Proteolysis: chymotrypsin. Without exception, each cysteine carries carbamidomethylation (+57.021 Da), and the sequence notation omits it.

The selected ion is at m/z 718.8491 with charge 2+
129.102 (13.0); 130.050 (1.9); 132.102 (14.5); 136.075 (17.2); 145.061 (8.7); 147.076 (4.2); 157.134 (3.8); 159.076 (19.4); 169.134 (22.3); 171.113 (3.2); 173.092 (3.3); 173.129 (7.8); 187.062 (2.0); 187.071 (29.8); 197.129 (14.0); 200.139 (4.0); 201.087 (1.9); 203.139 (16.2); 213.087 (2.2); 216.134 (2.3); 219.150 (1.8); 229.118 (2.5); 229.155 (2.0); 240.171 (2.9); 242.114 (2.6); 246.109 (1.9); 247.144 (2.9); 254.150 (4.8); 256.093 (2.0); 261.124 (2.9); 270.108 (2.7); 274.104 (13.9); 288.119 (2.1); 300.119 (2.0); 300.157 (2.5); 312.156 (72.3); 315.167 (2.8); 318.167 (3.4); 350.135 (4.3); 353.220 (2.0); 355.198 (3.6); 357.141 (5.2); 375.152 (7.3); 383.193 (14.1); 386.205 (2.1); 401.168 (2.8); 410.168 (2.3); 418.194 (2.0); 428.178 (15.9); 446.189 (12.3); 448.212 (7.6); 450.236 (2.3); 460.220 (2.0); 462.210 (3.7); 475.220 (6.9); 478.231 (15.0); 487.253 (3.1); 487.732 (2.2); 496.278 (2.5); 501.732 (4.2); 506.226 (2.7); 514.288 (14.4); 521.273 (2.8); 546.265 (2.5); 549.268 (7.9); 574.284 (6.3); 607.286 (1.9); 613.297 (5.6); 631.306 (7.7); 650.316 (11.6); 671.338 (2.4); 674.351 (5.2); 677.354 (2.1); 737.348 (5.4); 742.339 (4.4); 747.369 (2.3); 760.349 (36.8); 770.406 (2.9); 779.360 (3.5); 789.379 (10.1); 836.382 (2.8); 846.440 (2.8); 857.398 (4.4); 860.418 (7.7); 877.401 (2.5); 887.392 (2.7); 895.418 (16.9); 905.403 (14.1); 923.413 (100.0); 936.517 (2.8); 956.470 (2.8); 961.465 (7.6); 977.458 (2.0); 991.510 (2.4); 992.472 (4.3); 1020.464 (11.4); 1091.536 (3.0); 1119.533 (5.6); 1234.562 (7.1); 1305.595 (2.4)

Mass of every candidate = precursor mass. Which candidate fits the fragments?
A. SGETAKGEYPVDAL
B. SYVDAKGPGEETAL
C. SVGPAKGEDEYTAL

Best fit: A
Matched fragment ions of the b and y series: 19 for A, 4 for B and 4 for C.

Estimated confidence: 0.99
Peak assignments: b(9)+ (923.413); PVD internal (312.156); b(8)+ (760.349); GE internal (187.071); PV-CO internal (169.134); GE-CO internal (159.076); imm Y (136.075); a(9)+ (895.418); y(2)+ (203.139); b(5)-H2O+ (428.178); KGEY internal (478.231); y(1)+ (132.102); y(5)+ (514.288); PVDA internal (383.193); b(9)-H2O+ (905.403); PV internal (197.129); b(3)+ (274.104); b(5)+ (446.189); b(10)+ (1020.464); b(2)+ (145.061); b(7)+ (631.306); b(4)+ (375.152); b(12)+ (1234.562); YPVD internal (475.220); b(6)+ (574.284); b(11)+ (1119.533); b(7)-H2O+ (613.297); b(4)-H2O+ (357.141); b(8)-H2O+ (742.339); a(10)+ (992.472); GEY internal (350.135); b(10)-H2O++ (501.732); AK internal (200.139); b(9)++ (462.210); y(3)+ (318.167); TA internal (173.092); y(9)-H2O++ (487.253); a(11)+ (1091.536); YP internal (261.124); KGE internal (315.167); GET-H2O internal (270.108); y(3)-H2O+ (300.157); y(5)-H2O+ (496.278); b(13)+ (1305.595); y(9)+ (991.510); GET internal (288.119); y(6)+ (677.354); AKGE internal (386.205); a(5)+ (418.194); b(3)-H2O+ (256.093); a(3)+ (246.109)